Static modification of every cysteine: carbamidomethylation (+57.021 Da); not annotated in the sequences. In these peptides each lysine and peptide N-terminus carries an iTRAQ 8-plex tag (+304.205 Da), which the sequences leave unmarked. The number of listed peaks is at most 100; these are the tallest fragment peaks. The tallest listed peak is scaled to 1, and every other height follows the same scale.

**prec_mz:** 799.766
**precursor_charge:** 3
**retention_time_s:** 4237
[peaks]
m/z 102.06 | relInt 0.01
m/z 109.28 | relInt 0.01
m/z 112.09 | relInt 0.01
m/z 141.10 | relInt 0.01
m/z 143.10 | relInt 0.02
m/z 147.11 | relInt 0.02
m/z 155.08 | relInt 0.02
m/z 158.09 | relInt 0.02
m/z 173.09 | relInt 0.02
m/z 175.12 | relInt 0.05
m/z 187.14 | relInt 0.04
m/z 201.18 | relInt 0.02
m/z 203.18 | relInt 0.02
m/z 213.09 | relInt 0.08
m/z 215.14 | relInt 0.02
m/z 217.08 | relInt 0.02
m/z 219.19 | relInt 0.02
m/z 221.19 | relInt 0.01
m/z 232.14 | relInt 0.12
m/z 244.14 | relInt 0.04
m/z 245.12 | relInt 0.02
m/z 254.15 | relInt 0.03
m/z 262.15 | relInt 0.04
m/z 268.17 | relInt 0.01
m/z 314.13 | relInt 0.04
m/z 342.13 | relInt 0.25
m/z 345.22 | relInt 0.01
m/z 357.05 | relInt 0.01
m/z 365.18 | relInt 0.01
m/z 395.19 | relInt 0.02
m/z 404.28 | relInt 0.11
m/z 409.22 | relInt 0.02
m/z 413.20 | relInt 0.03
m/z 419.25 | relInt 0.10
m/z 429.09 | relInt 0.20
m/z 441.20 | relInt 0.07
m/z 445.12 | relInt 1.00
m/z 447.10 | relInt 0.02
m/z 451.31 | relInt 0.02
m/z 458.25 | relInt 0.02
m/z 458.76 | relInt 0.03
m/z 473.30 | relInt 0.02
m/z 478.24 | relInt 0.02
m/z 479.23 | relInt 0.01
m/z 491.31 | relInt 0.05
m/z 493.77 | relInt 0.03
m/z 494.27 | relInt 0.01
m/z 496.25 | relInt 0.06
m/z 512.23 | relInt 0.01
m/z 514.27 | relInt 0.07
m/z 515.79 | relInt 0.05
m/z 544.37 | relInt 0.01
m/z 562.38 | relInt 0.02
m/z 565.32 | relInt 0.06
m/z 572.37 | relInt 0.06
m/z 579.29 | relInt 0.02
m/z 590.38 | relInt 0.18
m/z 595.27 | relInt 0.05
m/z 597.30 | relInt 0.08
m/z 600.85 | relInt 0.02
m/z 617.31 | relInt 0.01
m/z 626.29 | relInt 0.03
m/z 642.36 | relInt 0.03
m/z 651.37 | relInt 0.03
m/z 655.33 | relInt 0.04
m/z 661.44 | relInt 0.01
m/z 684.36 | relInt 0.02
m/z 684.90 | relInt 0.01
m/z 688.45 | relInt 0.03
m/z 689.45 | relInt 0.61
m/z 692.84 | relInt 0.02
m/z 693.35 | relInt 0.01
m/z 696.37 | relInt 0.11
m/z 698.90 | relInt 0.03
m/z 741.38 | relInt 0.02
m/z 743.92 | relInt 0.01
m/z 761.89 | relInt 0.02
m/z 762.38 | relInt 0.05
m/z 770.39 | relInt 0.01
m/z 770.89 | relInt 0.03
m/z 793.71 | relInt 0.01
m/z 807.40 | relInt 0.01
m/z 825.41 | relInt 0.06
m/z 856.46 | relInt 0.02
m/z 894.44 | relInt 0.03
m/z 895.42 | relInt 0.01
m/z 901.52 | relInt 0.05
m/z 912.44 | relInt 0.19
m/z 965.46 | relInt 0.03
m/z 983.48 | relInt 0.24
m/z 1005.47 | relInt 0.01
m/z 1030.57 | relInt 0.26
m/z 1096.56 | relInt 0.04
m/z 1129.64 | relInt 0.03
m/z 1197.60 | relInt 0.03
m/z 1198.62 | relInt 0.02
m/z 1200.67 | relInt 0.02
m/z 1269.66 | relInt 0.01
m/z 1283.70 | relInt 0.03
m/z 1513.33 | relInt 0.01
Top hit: VSVVPDEVATIASEVTSFSR
Chance of being right: 99%
Mods: only the fixed ones; Chemical formula: C98[13C]7H173N26[15N]O36; Theoretical neutral mass: 2396.2742 Da; Matched intensity: 56%; Measured neutral mass: 2396.276 Da; Order taken from the database: P5-D6
Ions assigned:
imm(E) 102.06
imm(R-17) 112.09
AT-18 internal 155.08
y1-17 158.09
AT internal 173.09
y1 175.12
TI-28 internal 187.14
PD internal 213.09
TI internal 215.14
SE internal 217.08
y2-18 244.14
y2-17 245.12
y2 262.15
PDE internal 342.13
b1 404.28
y3 409.22
y7^2 413.20
VPDE internal 441.20
b2-18 473.30
y4-18 478.24
y4-17 479.23
b2 491.31
y4 496.25
PDEVA internal 512.23
a3 562.38
b3-18 572.37
y5-18 579.29
b3 590.38
y5 597.30
a4 661.44
y13^2 684.36
b4 689.45
y6 696.37
y7-18 807.40
y7 825.41
y8-18 894.44
y8-17 895.42
b6 901.52
y8 912.44
y9-18 965.46
y9 983.48
b7 1030.57
y10 1096.56
b8 1129.64
y11 1197.60
y11 isotope 1198.62
b9 1200.67
b10-18 1283.70

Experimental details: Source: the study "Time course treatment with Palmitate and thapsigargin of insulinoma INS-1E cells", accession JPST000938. This one is from Rattus rattus. Sample details: material: INS-1E insulinoma cells; strain: INS-1E. Proteolysis: trypsin. Instrument and fragmentation method: LTQ Orbitrap Velos, HCD.